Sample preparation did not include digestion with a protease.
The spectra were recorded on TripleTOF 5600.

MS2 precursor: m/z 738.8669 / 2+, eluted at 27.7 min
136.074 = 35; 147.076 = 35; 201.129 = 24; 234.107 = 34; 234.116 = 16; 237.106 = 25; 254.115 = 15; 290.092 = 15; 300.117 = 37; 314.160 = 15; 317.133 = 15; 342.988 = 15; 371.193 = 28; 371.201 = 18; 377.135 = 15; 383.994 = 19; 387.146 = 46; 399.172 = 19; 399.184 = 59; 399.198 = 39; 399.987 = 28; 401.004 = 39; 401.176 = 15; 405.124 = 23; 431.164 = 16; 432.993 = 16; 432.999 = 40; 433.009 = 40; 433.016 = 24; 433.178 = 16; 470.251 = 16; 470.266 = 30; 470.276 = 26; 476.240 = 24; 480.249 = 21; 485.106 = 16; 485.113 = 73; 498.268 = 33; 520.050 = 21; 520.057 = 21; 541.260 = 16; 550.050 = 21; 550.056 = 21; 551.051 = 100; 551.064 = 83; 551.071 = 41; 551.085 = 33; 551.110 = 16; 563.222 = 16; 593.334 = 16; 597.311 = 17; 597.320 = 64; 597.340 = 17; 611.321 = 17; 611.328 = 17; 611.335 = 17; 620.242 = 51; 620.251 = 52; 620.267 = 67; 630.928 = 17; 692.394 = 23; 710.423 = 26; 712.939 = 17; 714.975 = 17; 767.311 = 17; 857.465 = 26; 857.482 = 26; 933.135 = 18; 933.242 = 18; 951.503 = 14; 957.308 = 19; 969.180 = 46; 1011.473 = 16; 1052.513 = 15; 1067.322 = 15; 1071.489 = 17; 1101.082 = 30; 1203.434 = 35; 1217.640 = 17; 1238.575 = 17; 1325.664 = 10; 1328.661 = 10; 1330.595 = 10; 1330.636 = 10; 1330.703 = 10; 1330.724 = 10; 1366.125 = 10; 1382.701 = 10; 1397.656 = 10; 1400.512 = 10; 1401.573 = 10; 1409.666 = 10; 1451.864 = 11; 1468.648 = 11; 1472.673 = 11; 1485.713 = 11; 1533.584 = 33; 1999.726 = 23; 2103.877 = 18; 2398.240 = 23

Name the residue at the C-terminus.
Q, glutamine.

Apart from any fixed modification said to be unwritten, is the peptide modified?
No modifications to list.

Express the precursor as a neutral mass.
Applying (m/z − 1.00728) × 2 yields 1475.719 Da.

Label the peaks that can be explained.
y1: 147.076
y2: 234.107
a4: 371.193
b4: 399.184
a5: 470.266
b5-H2O: 480.249
b5: 498.268
b6: 597.320
y6: 620.251
b7-H2O: 692.394
b7: 710.423
y7: 767.311
b8: 857.482
b13: 1330.636

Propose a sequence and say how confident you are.
VPSDVVIFPSSDSQ (confidence 0.99)

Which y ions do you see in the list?
y1, y2, y6 and y7.

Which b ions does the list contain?
b4, b5, b6, b7, b8 and b13.